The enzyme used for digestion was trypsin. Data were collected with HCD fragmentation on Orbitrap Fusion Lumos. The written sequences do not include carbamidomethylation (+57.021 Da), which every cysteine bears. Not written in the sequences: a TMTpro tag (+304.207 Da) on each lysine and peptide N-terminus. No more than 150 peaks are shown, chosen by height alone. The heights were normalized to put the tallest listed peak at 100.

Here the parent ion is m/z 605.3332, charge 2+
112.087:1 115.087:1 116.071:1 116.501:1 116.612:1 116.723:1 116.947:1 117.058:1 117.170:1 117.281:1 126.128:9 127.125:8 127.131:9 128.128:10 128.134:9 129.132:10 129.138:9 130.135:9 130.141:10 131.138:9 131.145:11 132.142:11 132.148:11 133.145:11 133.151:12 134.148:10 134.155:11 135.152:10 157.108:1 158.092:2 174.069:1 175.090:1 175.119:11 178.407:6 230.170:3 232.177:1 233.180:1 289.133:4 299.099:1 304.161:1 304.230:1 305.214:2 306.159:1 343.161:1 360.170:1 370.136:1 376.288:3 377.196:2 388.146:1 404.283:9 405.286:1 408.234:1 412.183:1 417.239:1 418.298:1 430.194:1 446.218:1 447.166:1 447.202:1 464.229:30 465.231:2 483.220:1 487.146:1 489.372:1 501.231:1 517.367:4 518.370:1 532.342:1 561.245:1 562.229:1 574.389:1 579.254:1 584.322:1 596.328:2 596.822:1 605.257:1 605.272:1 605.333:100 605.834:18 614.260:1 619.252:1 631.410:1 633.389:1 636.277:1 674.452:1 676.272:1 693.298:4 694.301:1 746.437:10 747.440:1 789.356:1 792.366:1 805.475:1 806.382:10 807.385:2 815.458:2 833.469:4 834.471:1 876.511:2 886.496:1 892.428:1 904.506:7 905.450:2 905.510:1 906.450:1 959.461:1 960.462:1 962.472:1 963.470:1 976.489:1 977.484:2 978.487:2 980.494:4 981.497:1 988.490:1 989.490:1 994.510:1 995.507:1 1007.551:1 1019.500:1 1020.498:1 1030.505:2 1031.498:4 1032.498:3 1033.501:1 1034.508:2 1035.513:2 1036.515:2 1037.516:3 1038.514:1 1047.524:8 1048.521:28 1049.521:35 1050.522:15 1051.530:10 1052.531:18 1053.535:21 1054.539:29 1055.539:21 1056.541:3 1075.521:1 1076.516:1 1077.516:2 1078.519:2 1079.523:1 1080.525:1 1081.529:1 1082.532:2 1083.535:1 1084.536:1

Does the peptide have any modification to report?
None.

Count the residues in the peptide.
Its length is 9 residues.

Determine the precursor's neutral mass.
1208.652 Da, the result of (m/z minus 1.00728) times 2.

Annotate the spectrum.
y_1 +R 175.119, y_2 +M 306.159, y_3 +A 377.196, y_4 +S 464.229, y_5 +D 579.254, y_6 +G 636.277, y_7 +G 693.298, y_8 +L 806.382, b_1 +V 404.283, b_2 +L 517.367, b_3 +G 574.389, b_4 +G 631.410, b_5 +D 746.437, b_6 +S 833.469, b_7 +A 904.506, y_1-H2O 157.108, y_1-NH3 158.092, y_2-NH3 289.133, y_3-NH3 360.170, y_4-H2O 446.218, y_4-NH3 447.202, y_5-H2O 561.245, y_5-NH3 562.229, y_6-NH3 619.252, y_7-NH3 676.272, y_8-NH3 789.356, b_6-H2O 815.458, b_7-H2O 886.496, a_1 376.288, a_2 489.372, a_6 805.475, a_7 876.511, p-H2O(2+) 596.328, p(2+) 605.333, internal LGGD 343.161, imm(R-NH3) 112.087, tag ion 305.214, reporter ion 126.128, reporter ion 127.125, reporter ion 127.131, reporter ion 128.128, reporter ion 128.134, reporter ion 129.132, reporter ion 129.138, reporter ion 130.135, reporter ion 130.141, reporter ion 131.138, reporter ion 131.145, reporter ion 132.142, reporter ion 132.148, reporter ion 133.145, reporter ion 133.151, reporter ion 134.148, reporter ion 134.155, reporter ion 135.152, b_1 M+1 405.286, y_4 M+1 465.231, b_2 M+1 518.370, p(2+) M+1 605.834, y_7 M+1 694.301, b_5 M+1 747.440, y_8 M+1 807.385, b_6 M+1 834.471, b_7 M+1 905.510

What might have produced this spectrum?
- VLGGDSAMR, 99%